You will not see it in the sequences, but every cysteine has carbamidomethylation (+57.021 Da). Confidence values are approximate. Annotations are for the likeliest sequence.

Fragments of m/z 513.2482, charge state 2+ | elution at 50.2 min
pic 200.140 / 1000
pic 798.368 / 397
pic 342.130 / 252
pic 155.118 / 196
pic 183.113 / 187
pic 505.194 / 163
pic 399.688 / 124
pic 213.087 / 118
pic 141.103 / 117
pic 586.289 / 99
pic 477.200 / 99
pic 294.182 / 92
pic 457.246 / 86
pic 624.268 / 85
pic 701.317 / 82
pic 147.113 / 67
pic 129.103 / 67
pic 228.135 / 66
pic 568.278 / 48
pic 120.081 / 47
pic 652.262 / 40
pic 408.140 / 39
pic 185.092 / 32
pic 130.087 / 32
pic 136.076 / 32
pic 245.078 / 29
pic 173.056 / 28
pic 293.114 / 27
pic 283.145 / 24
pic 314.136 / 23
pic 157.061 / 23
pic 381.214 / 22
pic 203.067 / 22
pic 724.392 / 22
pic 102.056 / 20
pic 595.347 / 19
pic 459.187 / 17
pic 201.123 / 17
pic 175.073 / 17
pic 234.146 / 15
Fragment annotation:
  147.113 y1 +K
  294.182 y2 +F
  457.246 y3 +Y
  586.289 y4 +E
  701.317 y5 +D
  798.368 y6 +P
  399.688 y6^2
  228.135 b2 +NI
  129.103 y1-18
  130.087 y1-17
  568.278 y4-18
  200.140 a2
  185.092 internal PD-28
  213.087 internal PD
  245.078 internal DE
  293.114 internal EY
  342.130 internal PDE
  408.140 internal DEY
  505.194 internal PDEY
  652.262 internal PDEYF
  102.056 Imm-E
  120.081 Imm-F
  136.076 Imm-Y
Candidates, best first:
* NIPDEYFK 90%
Calculated monoisotopic mass: 1024.4866 Da
Protein: Lumican (LUM, P51884)
Protein positions: 219-226
Species: Homo sapiens
Observed mass: 1024.482 Da

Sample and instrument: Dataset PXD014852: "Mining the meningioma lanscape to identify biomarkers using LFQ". Taxonomy: Homo sapiens. Conditions of this sample: material: brain tumor tissue; clinical group: meningioma. Protease used: trypsin. Instrument: Q Exactive; fragmentation: HCD.